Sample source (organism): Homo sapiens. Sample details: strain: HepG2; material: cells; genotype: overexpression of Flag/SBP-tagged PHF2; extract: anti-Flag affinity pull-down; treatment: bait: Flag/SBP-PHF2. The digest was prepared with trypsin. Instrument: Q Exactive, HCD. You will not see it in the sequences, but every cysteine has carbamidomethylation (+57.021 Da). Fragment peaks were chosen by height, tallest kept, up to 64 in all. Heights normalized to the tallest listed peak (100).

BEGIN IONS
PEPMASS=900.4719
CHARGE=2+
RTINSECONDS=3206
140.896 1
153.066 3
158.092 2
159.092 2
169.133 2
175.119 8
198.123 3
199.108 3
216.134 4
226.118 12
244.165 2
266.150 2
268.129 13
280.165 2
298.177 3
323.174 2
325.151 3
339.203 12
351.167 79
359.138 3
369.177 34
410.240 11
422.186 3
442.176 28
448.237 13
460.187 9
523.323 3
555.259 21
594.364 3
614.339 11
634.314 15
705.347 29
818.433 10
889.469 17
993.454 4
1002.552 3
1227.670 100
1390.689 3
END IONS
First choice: (fo)-LGCTLPQLAIAWCLR
ID confidence: 85%
Next best: anything else, 15%
Modified residues: formylation on the N-terminus
Molecular formula: C80H130N22O21S2
Theoretical neutral mass: 1798.9222 Da
Precursor mass error: +3.9 ppm
Intensity explained: 67%
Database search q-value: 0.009
Protein match: Voltage-gated potassium channel subunit beta-2 (KCNAB2, Q13303)
Position in protein: 299-313
Taxon: Homo sapiens
Neutral mass: 1798.929 Da
Annotation: 175.119 y1, 448.237 y3, 634.314 y4, 705.347 y5, 818.433 y6, 889.469 y7, 1002.552 y8, 1227.670 y10, 614.339 y10^2, 199.108 b2, 359.138 b3, 460.187 b4, 158.092 y1-NH3, 442.176 b4-H2O, 555.259 b5-H2O, 198.123 internal PQ-CO, 226.118 internal PQ, 339.203 internal LPQ, 410.240 internal PQLA, 523.323 internal PQLAI, 594.364 internal PQLAIA, 159.092 imm(W)